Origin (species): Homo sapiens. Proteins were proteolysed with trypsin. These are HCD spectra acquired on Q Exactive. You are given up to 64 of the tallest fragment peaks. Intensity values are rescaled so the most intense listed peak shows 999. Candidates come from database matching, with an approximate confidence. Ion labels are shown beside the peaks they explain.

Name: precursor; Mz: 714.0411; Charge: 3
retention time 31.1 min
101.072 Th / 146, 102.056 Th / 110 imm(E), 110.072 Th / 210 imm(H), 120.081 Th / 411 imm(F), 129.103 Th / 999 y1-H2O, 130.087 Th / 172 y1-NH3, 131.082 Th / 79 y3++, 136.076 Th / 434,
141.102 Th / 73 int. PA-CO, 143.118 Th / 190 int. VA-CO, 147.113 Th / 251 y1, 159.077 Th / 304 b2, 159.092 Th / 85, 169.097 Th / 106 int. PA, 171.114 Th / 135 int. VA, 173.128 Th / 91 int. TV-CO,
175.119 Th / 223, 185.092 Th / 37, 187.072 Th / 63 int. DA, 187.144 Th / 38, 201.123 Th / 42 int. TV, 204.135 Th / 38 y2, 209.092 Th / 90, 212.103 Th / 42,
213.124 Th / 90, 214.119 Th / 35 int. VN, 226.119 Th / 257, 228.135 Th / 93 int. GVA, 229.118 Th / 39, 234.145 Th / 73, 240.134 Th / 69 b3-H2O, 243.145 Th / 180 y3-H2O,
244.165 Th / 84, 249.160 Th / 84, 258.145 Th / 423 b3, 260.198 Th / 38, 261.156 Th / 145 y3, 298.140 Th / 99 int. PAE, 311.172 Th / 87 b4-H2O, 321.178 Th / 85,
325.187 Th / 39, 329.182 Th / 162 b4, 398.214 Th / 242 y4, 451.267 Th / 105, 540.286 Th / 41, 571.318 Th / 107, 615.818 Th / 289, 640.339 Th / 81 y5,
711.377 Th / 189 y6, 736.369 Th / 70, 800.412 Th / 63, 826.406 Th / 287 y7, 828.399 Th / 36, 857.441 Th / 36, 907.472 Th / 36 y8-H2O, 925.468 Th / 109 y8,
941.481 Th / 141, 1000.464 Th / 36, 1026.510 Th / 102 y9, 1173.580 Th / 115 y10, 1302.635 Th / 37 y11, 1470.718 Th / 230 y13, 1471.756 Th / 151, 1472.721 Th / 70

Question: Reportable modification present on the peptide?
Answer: Yes. On the peptide: glutarylation on K16.

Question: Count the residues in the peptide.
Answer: The peptide has 20 residues.

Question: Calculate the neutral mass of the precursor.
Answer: M = (m/z − 1.00728) × 3 = 2139.101 Da.

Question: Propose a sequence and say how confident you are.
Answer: TGVAVNKPAEFTVDAK(glut)HGGK
Probability: 0.90
Other contenders: none

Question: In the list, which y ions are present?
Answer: y1, y2, y3, y4, y5, y6, y7, y8, y9, y10, y11 and y13.

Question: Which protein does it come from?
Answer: Filamin-A (FLNA, P21333), residues 685 to 704.

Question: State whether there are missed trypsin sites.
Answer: Zero.

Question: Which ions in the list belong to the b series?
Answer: b2, b3 and b4.